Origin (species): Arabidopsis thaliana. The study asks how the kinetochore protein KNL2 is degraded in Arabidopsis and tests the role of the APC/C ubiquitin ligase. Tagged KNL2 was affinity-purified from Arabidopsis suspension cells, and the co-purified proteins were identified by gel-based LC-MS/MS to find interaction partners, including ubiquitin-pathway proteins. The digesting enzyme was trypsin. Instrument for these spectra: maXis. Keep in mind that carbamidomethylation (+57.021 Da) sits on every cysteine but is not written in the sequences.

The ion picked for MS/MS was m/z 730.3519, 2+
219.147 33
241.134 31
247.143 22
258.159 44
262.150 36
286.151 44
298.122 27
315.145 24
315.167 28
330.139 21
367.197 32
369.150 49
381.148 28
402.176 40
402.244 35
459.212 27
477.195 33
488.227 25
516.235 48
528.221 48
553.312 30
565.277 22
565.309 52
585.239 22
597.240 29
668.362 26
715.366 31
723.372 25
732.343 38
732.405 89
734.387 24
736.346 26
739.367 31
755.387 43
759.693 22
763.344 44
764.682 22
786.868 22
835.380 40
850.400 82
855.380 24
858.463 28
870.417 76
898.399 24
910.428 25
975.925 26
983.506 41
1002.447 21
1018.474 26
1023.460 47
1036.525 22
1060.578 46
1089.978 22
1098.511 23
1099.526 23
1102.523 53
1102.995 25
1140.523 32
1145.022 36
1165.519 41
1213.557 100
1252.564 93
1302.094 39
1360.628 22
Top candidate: VFDDIDSSTIYGK, probability 99%
Mods: none
Elemental formula: C65H98N14O24
Calculated monoisotopic mass: 1458.6878 Da
Mass error: +1.0 ppm
Intensity explained: 20%
Cleavages seen: 8 of 12
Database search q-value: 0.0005
Precursor neutral mass: 1458.689 Da
Peak labels: y(11) 1213.557, y(8) 870.417, y(7) 755.387, y(9) 983.506, a(2) 219.147, b(4) 477.195, y(3) 367.197, y(6) 668.362, y(10) 1098.511, y(12) 1360.628, b(2) 247.143